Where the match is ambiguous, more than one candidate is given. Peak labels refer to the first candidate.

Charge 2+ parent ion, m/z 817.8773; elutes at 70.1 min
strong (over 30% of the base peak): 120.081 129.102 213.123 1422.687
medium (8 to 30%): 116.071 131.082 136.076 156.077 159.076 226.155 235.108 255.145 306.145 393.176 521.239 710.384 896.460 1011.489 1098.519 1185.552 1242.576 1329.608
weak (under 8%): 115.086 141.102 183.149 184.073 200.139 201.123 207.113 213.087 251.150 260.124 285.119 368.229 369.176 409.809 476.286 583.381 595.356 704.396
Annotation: {"y1": 156.077, "y2": 255.145, "y3": 368.229, "y5": 595.356, "y6": 710.384, "y7": 896.460, "y8": 1011.489, "y9": 1098.519, "y10": 1185.552, "y11": 1242.576, "y12": 1329.608, "b2": 159.076, "b3": 306.145, "b4": 393.176, "a2": 131.082, "internal-FS-CO": 207.113, "internal-FS": 235.108, "Imm-F": 120.081}
Shortlist:
1) SAFSGSSDWDNLIVH | near certain
Modifications: none
Elemental formula: C72H103N19O25
Matched intensity: 54%
Bond coverage: 12 of 14
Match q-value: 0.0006
Measured neutral mass: 1633.740 Da
Residues whose order the peaks leave open: S1-A2, N11-L12

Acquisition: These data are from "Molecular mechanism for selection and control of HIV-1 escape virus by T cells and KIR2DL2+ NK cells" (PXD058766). Organisms in this study: Homo sapiens and Human immunodeficiency virus 1. Conditions of this sample: strain: CD4.221-C*12:02; material: B lymphoblastoid cells; treatment: HIV-1 NL4-3 PolV472A infection; genotype: virus Pol V472A mutant; time: 3 days post infection; extract: HLA class I peptides (W6/32 immunoprecipitation); fraction: even fraction pool. Was there a digestion step? No, the peptides were measured without protease treatment. Recorded on Q Exactive HF.